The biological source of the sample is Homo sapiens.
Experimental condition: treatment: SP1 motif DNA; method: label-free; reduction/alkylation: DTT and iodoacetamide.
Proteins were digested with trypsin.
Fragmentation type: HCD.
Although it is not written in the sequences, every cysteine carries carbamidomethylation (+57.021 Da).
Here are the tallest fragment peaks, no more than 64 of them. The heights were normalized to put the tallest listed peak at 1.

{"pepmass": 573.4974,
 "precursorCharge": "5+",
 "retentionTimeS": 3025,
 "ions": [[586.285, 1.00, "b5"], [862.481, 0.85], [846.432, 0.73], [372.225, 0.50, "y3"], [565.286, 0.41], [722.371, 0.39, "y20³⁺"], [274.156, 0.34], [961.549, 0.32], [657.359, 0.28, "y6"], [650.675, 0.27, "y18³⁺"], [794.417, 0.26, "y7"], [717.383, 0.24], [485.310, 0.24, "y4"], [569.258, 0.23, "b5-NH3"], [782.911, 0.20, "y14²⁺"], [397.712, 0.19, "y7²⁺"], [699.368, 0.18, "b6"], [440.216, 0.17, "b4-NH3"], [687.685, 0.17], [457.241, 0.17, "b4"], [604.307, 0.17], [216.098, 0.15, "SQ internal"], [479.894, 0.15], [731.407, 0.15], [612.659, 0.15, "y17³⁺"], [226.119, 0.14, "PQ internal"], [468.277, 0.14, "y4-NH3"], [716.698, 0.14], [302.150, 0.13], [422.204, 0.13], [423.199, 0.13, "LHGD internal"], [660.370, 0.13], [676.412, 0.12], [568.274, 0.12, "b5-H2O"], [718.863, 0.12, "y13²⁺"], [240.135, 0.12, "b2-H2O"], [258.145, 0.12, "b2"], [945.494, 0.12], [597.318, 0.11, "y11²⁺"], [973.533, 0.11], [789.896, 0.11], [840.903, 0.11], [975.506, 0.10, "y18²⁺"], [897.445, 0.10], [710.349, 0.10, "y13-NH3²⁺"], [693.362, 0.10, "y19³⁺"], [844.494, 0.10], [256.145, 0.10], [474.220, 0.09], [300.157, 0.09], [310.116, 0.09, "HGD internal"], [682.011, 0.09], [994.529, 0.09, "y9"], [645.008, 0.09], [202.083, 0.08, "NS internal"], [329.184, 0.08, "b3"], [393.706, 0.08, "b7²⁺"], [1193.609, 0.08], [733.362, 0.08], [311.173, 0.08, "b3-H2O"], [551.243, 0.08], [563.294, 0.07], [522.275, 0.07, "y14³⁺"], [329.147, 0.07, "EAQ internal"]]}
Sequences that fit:
* KEAQELSQNSAIKQDAQSLHGDIPQK | 0.99
Chemical formula: C120H199N37O44 | Mass error: +1.2 ppm | Explained intensity: 53% | Bond coverage: 16 of 25 | Protein: Nucleolar RNA helicase 2 (DDX21, Q9NR30) | Protein positions: 449-474 | Organism: Homo sapiens | Order not fixed by the main ion series: K1-E2, S10-I12, Q14-D15, A16-Q17, S18-L19, G21-D22, P24-K26